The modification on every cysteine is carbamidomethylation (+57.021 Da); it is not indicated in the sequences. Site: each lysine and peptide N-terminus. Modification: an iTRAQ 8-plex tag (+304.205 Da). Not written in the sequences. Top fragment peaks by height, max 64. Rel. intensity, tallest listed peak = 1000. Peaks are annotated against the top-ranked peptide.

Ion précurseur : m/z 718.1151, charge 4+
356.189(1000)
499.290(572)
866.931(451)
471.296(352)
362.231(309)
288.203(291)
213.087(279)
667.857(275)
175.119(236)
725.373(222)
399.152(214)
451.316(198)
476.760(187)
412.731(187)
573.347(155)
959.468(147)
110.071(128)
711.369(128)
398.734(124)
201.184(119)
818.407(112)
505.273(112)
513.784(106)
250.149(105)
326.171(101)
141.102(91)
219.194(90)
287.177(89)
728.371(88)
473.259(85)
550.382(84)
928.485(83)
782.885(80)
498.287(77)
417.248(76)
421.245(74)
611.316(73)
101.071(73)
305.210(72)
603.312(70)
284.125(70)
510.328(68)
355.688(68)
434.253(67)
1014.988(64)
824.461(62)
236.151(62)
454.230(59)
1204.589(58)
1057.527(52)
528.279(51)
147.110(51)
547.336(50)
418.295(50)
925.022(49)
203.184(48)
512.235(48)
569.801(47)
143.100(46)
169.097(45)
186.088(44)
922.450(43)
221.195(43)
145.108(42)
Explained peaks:
175.12 → y1
288.20 → y2
417.25 → y3
573.35 → y4
287.18 → y4++
473.26 → y8++
611.32 → y10++
667.86 → y11++
725.37 → y12++
782.89 → y13++
818.41 → y14++
866.93 → y15++
959.47 → y17++
362.23 → b1
499.29 → b2
250.15 → b2++
711.37 → b4
356.19 → b4++
824.46 → b5
412.73 → b5++
476.76 → b6++
505.27 → b7++
728.37 → y6-NH3
928.49 → y8-NH3
1057.53 → y9-NH3
1204.59 → y10-NH3
922.45 → y16-NH3++
1014.99 → y18-NH3++
471.30 → a2
141.10 → int(PA-CO)
169.10 → int(PA)
186.09 → int(QG)
213.09 → int(PD)
284.13 → int(PAD)
326.17 → int(PDL)
399.15 → int(PADD)
454.23 → int(PDLQ)
512.24 → int(PADDI)
101.07 → imm. Q
110.07 → imm. H
305.21 → tag ion
Best match: GHPDLQGQPADDIFESIGDRELR
How sure: 0.99
Other contenders: -
Mods: only the fixed ones | Calculated mass: 2868.4309 Da | Mass error: +0.1 ppm | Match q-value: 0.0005 | Source protein: Protein ERGIC-53 (Lman1, Q62902) | Order not fixed by the main ion series: P3-D4, F14-E15, S16-D19

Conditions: The sample comes from Rattus rattus. Sample details: material: INS-1E insulinoma cells; strain: INS-1E. Protein digestion was performed with trypsin. Mass spectrometer LTQ Orbitrap Velos, fragmentation HCD.